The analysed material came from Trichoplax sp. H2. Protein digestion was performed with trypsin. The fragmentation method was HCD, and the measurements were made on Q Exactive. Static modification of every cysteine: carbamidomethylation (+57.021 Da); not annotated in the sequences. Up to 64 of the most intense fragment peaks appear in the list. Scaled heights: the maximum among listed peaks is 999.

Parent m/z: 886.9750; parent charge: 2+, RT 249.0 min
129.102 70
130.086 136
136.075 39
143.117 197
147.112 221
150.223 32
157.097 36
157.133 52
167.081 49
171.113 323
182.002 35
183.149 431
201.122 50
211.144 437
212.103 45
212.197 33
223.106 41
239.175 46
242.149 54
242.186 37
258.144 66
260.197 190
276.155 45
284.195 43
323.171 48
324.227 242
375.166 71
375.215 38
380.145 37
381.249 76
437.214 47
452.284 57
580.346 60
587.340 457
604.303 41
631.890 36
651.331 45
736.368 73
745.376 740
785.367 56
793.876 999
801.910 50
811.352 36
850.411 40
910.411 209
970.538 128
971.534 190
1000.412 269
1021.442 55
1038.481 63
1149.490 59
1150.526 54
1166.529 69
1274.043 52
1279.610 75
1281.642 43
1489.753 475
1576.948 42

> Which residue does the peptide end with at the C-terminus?
Lysine, written K.

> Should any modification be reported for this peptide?
No, none to report.

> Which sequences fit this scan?
  AVIPIIQQGSDEFVEK [0.99]

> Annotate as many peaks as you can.
y1 +K 147.112 | y2 +E 276.155 | y5 +EFV 651.331 | y8 +GSD 910.411 | y9 +Q 1038.481 | y10 +Q 1166.529 | y11 +I 1279.610 | y13 +PI 1489.753 | y13 2+ 745.376 | y14 2+ +I 801.910 | b2 +AV 171.113 | b3 +I 284.195 | b4 +P 381.249 | y1-H2O 129.102 | y1-NH3 130.086 | y2-H2O 258.144 | y9-NH3 1021.442 | y10-NH3 1149.490 | y13-H2O 2+ 736.368 | a2 143.117 | int IPI 324.227 | int PIIQ 452.284 | int PIIQQ 580.346

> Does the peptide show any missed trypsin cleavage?
None present.